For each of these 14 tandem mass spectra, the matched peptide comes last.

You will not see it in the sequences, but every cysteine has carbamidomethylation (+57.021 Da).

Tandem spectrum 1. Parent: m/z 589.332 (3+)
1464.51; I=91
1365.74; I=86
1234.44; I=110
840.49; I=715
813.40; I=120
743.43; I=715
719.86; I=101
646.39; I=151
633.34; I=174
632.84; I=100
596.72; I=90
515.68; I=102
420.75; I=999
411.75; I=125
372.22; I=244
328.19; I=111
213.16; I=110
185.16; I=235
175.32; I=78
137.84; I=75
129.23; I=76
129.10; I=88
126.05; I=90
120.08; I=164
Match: VIDLNSGNIPPTGTLVR (90%)
Labelled peaks: 185.16 [a2+]; 213.16 [b2+]; 328.19 [b3+]; 372.22 [y7++]; 411.75 [y8-H2O++]; 420.75 [y8++]; 646.39 [y6+]; 743.43 [y7+]; 813.40 [b8+]; 840.49 [y8+]

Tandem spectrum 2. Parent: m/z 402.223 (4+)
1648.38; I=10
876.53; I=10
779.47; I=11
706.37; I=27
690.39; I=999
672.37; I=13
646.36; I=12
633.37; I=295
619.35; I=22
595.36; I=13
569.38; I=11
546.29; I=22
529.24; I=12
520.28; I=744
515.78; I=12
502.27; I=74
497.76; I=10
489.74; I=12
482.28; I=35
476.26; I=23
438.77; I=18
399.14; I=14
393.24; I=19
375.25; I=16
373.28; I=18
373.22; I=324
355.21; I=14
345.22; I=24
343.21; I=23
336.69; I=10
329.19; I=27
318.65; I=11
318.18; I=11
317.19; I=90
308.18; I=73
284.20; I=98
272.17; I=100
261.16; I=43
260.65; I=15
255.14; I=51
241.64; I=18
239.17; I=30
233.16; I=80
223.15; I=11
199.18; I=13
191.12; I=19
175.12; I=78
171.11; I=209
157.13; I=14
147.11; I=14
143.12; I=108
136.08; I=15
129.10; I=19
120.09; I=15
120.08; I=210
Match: FATCHLPALIHVAR (90%)
Labelled peaks: 120.08 [F immonium]; 175.12 [y1+]; 191.12 [a2+]; 241.64 [y4++]; 345.22 [y3+]; 438.77 [y8++]; 482.28 [y4+]; 595.36 [y5+]; 876.53 [y8+]

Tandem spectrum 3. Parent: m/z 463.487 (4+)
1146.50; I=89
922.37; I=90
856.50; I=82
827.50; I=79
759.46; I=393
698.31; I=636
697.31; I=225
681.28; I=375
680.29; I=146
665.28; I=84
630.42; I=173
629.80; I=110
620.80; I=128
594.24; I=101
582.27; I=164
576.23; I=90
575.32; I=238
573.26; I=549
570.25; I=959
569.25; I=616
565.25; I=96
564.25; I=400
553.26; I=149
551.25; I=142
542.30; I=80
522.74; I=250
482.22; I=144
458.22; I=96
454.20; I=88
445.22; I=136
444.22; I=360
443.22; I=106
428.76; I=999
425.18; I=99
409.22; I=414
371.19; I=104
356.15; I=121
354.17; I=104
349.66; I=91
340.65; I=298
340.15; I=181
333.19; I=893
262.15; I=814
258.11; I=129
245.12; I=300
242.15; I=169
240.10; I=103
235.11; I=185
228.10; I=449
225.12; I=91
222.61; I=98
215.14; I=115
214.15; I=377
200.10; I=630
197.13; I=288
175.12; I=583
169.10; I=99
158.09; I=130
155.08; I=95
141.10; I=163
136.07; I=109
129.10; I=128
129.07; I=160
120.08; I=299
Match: QIEQAPEHETLLEASR (90%)
Labelled peaks: 158.09 [y1-NH3+]; 175.12 [y1+]; 214.15 [a2+]; 222.61 [y4-H2O++]; 225.12 [b2-NH3+]; 242.15 [b2+]; 245.12 [y2-NH3+]; 262.15 [y2+]; 333.19 [y3+]; 354.17 [b3-NH3+]; 371.19 [b3+]; 444.22 [y4-H2O+]; 458.22 [b8-H2O++]; 482.22 [b4-NH3+]; 522.74 [b9-H2O++]; 553.26 [b5-NH3+]; 573.26 [b10-H2O++]; 582.27 [b10++]; 629.80 [b11-H2O++]; 1146.50 [b10-NH3+]

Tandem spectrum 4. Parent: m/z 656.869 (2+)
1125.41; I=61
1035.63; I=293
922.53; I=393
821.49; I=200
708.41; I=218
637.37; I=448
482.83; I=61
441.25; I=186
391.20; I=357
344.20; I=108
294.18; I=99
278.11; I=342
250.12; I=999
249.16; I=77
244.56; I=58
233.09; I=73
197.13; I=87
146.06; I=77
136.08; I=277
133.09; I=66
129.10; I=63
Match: NYLTLAPVFFK (99%)
Labelled peaks: 129.10 [y1-H2O+]; 136.08 [Y immonium]; 197.13 [int(PV)]; 250.12 [a2+]; 278.11 [b2+]; 294.18 [y2+]; 344.20 [int(PVF)]; 391.20 [b3+]; 441.25 [y3+]; 637.37 [y5+]; 708.41 [y6+]; 821.49 [y7+]; 922.53 [y8+]; 1035.63 [y9+]

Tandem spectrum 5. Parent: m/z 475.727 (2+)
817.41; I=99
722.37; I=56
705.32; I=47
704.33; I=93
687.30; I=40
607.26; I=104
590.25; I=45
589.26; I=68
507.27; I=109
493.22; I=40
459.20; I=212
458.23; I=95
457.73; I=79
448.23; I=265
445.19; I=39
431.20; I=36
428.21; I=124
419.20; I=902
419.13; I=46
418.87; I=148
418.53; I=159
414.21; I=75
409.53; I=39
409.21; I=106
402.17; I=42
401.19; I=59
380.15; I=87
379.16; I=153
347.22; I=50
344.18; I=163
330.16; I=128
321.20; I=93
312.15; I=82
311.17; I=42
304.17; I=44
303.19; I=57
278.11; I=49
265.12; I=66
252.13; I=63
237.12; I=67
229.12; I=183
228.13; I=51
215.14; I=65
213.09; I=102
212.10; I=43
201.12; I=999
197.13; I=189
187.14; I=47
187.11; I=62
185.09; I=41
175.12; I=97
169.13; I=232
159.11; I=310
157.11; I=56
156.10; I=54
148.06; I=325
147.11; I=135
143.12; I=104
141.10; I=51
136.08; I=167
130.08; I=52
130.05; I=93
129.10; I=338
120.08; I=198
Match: DITYNPVE (99%)
Labelled peaks: 130.05 [y1-H2O+]; 136.08 [Y immonium]; 148.06 [y1+]; 201.12 [a2+]; 229.12 [b2+]; 311.17 [int(NPV)]; 312.15 [b3-H2O+]; 330.16 [b3+]; 344.18 [y3+]; 379.16 [int(TYN)]; 458.23 [y4+]; 589.26 [b5-H2O+]; 590.25 [b5-NH3+]; 607.26 [b5+]; 687.30 [b6-NH3+]; 704.33 [b6+]; 817.41 [y7-H2O+]

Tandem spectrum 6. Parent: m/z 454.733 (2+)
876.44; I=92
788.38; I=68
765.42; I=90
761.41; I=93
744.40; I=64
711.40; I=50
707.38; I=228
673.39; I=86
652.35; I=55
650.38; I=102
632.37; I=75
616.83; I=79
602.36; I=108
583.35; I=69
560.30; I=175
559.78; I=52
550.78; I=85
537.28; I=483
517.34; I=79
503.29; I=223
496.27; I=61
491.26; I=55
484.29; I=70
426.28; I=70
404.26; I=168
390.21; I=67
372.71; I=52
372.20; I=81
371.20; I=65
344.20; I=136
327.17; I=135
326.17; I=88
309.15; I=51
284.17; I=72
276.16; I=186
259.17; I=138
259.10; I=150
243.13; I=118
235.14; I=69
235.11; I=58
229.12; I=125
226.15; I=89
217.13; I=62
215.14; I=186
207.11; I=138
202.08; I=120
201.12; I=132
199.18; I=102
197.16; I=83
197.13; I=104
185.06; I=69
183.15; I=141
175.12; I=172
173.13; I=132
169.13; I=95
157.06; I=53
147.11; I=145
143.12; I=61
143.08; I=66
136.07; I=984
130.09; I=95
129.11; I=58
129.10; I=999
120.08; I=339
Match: SNGIFNTR (99%)
Labelled peaks: 120.08 [F immonium]; 129.11 [R immonium]; 175.12 [y1+]; 185.06 [b2-NH3+]; 202.08 [b2+]; 259.10 [b3+]; 276.16 [y2+]; 372.20 [y3-H2O+]; 390.21 [y3+]; 537.28 [y4+]; 707.38 [y6+]

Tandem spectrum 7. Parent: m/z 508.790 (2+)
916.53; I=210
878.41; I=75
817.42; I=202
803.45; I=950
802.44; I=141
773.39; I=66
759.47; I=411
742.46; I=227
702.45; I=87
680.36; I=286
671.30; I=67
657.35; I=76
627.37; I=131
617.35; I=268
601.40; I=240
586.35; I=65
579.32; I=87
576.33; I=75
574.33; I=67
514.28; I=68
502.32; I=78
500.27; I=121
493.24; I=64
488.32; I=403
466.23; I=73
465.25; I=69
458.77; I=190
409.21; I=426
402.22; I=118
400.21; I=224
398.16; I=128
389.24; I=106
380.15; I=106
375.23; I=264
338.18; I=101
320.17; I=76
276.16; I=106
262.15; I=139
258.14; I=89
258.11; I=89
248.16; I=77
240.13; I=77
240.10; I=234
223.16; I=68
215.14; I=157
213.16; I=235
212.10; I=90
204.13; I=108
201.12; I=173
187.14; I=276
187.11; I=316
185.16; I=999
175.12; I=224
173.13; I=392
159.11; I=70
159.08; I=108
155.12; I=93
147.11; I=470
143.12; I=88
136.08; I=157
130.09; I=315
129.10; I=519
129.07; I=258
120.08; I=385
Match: EQGTLLISR (99%)
Labelled peaks: 175.12 [y1+]; 240.10 [b2-H2O+]; 258.11 [b2+]; 262.15 [y2+]; 375.23 [y3+]; 398.16 [b4-H2O+]; 488.32 [y4+]; 500.27 [p-NH3++]; 601.40 [y5+]; 702.45 [y6+]; 759.47 [y7+]

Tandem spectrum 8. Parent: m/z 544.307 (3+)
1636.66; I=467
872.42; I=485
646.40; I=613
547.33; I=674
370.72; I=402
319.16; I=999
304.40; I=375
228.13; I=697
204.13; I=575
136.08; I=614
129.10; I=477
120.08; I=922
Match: KKEEIDEIVMGIVK (90%)
Labelled peaks: 129.10 [b2++]; 547.33 [y5+]; 646.40 [y6+]; 872.42 [b7+]

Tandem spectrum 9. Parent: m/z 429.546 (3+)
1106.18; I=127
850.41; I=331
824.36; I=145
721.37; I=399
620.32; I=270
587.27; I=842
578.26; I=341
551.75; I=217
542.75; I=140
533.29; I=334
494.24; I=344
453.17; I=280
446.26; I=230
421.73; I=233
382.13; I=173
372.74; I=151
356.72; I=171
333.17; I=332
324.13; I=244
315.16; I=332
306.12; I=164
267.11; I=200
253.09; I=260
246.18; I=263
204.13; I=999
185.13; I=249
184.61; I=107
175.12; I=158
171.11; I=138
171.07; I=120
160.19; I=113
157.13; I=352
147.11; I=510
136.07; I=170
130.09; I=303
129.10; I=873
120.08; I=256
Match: LADHETSSLEGK (99%)
Labelled peaks: 129.10 [y1-H2O+]; 130.09 [y1-NH3+]; 147.11 [y1+]; 157.13 [a2+]; 185.13 [b2+]; 204.13 [y2+]; 253.09 [int(DH)]; 267.11 [int(HE)]; 315.16 [y3-H2O+]; 324.13 [int(ADH)]; 333.17 [y3+]; 382.13 [int(DHE)]; 446.26 [y4+]; 453.17 [int(ADHE)]; 494.24 [y9++]; 533.29 [y5+]; 542.75 [y10-H2O++]; 551.75 [y10++]; 578.26 [y11-H2O++]; 587.27 [y11++]; 620.32 [y6+]; 721.37 [y7+]; 850.41 [y8+]

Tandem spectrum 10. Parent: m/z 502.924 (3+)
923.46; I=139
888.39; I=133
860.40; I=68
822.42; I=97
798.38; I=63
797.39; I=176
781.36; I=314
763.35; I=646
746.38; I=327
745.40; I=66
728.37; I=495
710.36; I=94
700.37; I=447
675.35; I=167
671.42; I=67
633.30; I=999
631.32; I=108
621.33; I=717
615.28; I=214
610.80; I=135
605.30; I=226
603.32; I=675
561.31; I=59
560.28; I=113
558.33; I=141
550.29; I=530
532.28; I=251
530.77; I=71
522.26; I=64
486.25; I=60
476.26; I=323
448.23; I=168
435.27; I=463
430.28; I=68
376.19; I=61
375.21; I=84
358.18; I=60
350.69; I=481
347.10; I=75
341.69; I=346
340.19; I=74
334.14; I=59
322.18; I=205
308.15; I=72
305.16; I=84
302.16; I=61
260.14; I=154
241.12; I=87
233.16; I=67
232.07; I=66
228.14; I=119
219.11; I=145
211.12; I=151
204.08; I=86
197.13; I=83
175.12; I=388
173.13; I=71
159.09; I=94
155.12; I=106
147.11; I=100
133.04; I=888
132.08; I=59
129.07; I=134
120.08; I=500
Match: M(ox)VSLHTFNLWSR (90%)
Labelled peaks: 120.08 [F immonium]; 159.09 [W immonium]; 175.12 [y1+]; 219.11 [a2+]; 334.14 [b3+]; 448.23 [y3+]; 522.26 [y8-NH3++]; 530.77 [y8++]; 561.31 [y4+]; 621.33 [b6-CH4SO+]; 675.35 [y5+]; 822.42 [y6+]; 923.46 [y7+]

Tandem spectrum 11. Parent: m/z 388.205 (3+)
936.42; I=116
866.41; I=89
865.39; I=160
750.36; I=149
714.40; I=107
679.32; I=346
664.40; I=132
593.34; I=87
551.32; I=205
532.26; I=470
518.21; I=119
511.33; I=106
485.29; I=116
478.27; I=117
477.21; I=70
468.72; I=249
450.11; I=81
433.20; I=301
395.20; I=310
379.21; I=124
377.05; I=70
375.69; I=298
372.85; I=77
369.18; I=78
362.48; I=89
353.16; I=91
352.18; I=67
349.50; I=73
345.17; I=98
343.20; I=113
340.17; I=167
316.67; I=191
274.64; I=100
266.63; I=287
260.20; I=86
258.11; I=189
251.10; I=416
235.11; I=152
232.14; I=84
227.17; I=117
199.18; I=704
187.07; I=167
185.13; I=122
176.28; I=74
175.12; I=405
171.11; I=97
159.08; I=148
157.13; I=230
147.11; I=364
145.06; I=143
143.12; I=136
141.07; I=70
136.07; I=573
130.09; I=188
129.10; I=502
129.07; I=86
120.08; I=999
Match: LLADAFHYGR (99%)
Labelled peaks: 120.08 [F immonium]; 136.07 [Y immonium]; 157.13 [int(LA-CO)]; 159.08 [int(AD-CO)]; 175.12 [y1+]; 185.13 [int(LA)]; 187.07 [int(AD)]; 199.18 [a2+]; 227.17 [b2+]; 232.14 [y2+]; 258.11 [int(ADA)]; 266.63 [y4++]; 340.17 [y5++]; 375.69 [y6++]; 395.20 [y3+]; 433.20 [y7++]; 468.72 [y8++]; 532.26 [y4+]; 679.32 [y5+]; 750.36 [y6+]; 865.39 [y7+]; 936.42 [y8+]

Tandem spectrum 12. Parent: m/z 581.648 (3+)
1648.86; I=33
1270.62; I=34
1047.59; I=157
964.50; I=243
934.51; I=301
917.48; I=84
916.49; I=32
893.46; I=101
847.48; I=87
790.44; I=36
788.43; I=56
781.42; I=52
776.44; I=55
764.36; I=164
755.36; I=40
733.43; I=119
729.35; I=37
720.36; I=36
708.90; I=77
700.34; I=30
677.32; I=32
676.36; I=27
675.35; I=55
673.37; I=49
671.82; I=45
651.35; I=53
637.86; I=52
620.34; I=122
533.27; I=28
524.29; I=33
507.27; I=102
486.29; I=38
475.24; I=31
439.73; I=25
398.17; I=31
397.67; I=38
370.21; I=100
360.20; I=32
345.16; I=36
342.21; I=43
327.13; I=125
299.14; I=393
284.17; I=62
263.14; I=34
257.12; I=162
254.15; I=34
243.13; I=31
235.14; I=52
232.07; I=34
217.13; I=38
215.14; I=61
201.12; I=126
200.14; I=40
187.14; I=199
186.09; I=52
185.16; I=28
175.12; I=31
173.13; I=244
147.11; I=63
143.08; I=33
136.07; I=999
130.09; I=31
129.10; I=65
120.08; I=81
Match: YYAANLLSALEHIHK (99%)
Labelled peaks: 129.10 [y1-H2O+]; 130.09 [y1-NH3+]; 136.07 [Y immonium]; 143.08 [int(AA)]; 147.11 [y1+]; 173.13 [int(LS-CO)]; 186.09 [int(AN)]; 201.12 [int(LS)]; 215.14 [int(LE-CO)]; 243.13 [int(LE)]; 257.12 [int(AAN)]; 284.17 [y2+]; 299.14 [a2+]; 327.13 [b2+]; 370.21 [int(AANL)]; 398.17 [b3+]; 524.29 [y9++]; 637.86 [y11++]; 673.37 [y12++]; 708.90 [y13++]; 776.44 [y6+]; 781.42 [y14-H2O++]; 790.44 [y14++]; 847.48 [y7+]; 916.49 [y8-H2O+]; 917.48 [y8-NH3+]; 934.51 [y8+]; 1047.59 [y9+]

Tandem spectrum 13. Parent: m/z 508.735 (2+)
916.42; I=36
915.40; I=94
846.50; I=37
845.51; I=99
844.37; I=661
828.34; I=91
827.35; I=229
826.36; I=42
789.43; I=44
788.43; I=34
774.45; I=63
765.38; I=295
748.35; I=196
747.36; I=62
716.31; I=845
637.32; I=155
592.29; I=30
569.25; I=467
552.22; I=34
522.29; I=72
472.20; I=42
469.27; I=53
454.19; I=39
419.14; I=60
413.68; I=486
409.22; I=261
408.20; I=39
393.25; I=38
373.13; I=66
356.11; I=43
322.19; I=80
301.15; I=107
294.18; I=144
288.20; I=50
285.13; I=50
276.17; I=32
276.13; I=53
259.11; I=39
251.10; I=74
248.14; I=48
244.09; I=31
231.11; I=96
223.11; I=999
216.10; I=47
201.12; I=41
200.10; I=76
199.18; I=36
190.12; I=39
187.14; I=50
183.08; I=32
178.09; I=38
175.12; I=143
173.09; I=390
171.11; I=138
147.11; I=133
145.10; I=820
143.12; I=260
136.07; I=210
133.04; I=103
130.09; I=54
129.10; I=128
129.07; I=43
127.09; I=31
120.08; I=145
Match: TAQFCSFR (99%)
Labelled peaks: 120.08 [F immonium]; 133.04 [C(cam) immonium]; 145.10 [a2+]; 173.09 [b2+]; 175.12 [y1+]; 200.10 [int(AQ)]; 248.14 [int(QF-CO)]; 276.13 [int(QF)]; 285.13 [y4++]; 301.15 [b3+]; 322.19 [y2+]; 409.22 [y3+]; 413.68 [y6-H2O++]; 552.22 [y4-NH3+]; 569.25 [y4+]; 716.31 [y5+]; 826.36 [y6-H2O+]; 827.35 [y6-NH3+]; 844.37 [y6+]; 915.40 [y7+]

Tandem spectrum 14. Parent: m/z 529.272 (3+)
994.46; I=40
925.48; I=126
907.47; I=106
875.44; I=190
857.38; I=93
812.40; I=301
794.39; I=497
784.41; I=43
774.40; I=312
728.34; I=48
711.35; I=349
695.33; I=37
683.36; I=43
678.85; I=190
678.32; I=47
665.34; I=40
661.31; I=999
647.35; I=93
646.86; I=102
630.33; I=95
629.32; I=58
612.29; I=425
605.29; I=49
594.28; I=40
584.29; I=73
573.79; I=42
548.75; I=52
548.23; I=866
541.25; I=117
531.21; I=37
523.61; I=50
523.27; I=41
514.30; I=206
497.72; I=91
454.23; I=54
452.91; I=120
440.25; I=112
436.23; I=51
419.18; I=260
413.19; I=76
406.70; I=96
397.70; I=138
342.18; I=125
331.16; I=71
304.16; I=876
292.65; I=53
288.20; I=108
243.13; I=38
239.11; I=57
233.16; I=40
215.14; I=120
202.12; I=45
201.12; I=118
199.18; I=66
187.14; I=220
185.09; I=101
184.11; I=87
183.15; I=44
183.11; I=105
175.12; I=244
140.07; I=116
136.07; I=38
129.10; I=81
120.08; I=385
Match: FGAHGAAVTLLEDER (99%)
Labelled peaks: 120.08 [F immonium]; 175.12 [y1+]; 183.11 [int(VT-H2O)]; 187.14 [int(TL-CO)]; 201.12 [int(VT)]; 215.14 [int(TL)]; 243.13 [int(LE)]; 304.16 [y2+]; 331.16 [y5++]; 397.70 [b9-H2O++]; 406.70 [b9++]; 413.19 [b4+]; 419.18 [y3+]; 454.23 [b10-H2O++]; 523.27 [y9++]; 531.21 [y4-NH3+]; 541.25 [b6+]; 548.23 [y4+]; 584.29 [a7+]; 594.28 [b7-H2O+]; 612.29 [b7+]; 661.31 [y5+]; 683.36 [a8+]; 711.35 [b8+]; 774.40 [y6+]; 784.41 [a9+]; 794.39 [b9-H2O+]; 812.40 [b9+]; 875.44 [y7+]; 907.47 [b10-H2O+]; 925.48 [b10+]

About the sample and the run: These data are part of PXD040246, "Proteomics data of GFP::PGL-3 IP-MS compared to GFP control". The sample derives from Caenorhabditis elegans. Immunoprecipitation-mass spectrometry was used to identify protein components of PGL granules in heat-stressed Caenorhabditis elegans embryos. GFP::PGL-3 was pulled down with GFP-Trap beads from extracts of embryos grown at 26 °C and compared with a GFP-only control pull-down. Embryo extracts incubated with GFP-Trap beads, washed, boiled in SDS buffer, SDS-PAGE and in-gel digestion; nanoLC (C18, 73-min gradient) on Orbitrap Exploris 480 with FAIMS Pro (CV -45/-65), DDA, label-free quantification. Experimental condition: material: embryos; treatment: heat stress (26 °C); extract: GFP-Trap immunoprecipitation. Protein digestion was performed with trypsin. Run on Orbitrap Exploris 480, fragmented with HCD.